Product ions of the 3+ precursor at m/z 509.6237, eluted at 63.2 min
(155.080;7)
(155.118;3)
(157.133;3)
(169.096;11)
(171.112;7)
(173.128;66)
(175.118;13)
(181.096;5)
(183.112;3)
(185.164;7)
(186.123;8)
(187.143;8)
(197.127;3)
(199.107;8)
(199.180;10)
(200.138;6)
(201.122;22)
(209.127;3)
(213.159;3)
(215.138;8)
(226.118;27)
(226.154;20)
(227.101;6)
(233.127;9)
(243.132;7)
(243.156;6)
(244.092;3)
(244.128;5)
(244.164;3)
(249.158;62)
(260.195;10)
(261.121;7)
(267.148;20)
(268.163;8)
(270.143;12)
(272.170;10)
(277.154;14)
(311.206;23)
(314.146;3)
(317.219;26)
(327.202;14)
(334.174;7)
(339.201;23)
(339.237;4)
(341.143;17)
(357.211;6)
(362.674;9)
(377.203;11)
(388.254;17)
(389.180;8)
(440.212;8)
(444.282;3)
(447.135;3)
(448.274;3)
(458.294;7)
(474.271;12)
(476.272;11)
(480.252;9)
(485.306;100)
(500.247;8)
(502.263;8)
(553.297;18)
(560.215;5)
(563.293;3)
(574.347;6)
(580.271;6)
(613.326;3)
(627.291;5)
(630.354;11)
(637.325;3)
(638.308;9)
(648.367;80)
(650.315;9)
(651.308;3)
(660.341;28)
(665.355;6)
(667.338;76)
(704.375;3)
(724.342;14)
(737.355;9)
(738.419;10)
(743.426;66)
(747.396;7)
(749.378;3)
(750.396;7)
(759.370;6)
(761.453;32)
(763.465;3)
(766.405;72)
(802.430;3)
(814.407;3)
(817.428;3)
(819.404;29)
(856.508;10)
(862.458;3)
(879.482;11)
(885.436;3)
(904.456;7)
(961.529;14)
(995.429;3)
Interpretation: KPTPENVIYPAGLK 0.99
Modifications: none
Formula: C71H115N17O20
Bond coverage: 10 of 13
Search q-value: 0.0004
Order taken from the database: K1-P2, P4-E5, L13-K14
Annotated peaks:
mz,ion
485.306,y5
648.367,y6
667.338,b6
766.405,b7
761.453,y7
226.118,internal PAG
317.219,y3
339.201,internal PAGL
226.154,b2
553.297,b5
388.254,y4
341.143,internal PEN
277.154,b5++
327.202,b3
879.482,b8
260.195,y2
650.315,b6-NH3
638.308,internal PTPENV
389.180,internal YPAG
440.212,internal PENV
334.174,b6++
243.156,y5++
749.378,b7-NH3
209.127,b2-NH3
862.458,b8-NH3

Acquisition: Proteins were subjected to digestion with trypsin. Instrument = Q Exactive.